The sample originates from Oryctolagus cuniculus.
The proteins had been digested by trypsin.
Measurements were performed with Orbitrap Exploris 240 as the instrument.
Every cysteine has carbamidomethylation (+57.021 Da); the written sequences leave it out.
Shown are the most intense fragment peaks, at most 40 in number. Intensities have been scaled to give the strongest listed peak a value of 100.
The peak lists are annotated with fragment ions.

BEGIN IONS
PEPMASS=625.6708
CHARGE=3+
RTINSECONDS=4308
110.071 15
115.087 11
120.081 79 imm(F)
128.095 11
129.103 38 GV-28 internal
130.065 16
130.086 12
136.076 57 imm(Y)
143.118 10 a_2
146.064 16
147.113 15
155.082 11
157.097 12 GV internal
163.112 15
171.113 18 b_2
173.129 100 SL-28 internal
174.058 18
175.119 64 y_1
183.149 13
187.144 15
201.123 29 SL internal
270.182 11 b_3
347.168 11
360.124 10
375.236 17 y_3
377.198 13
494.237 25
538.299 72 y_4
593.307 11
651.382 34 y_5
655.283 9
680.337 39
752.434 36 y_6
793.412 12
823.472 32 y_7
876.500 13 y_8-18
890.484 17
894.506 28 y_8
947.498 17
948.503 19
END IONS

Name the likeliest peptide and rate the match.
1. IGVFSYGSGLAATLYSLR (near certain, 99%)

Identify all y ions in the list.
y1, y3, y4, y5, y6, y7 and y8.